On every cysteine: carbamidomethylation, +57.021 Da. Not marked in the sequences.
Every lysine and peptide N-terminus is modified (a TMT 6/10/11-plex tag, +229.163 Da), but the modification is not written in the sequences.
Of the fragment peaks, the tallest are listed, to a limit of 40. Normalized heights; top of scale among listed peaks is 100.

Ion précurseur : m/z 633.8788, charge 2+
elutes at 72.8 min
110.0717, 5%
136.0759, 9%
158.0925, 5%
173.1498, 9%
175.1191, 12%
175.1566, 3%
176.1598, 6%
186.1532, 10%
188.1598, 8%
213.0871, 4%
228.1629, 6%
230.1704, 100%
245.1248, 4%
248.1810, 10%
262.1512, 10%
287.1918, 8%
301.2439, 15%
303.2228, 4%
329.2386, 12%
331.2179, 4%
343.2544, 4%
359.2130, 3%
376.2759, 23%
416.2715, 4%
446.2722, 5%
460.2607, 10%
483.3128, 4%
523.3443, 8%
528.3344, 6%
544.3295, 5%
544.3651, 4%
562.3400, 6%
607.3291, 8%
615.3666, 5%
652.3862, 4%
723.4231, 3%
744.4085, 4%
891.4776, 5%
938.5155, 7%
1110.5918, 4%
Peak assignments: 230.1704 (whole tag) | 301.2439 (a1) | 329.2386 (b1) | 376.2759 (y1) | 416.2715 (b2) | 523.3443 (y2) | 544.3295 (b3) | 615.3666 (b4) | 652.3862 (y3) | 723.4231 (y4) | 744.4085 (b5) | 891.4776 (b6) | 938.5155 (y6)
Plausible peptides: {"VSQAEFK": "99%"}
Mods: only the fixed ones
Intensity explained: 54%
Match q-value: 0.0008
Precursor neutral mass: 1265.743 Da
Stretches of unproven order: none

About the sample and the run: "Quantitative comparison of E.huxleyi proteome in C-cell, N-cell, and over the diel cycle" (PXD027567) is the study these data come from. Origin (species): Emiliania huxleyi. The digest was prepared with trypsin. Fragment spectra were generated by HCD and measured on Q Exactive HF.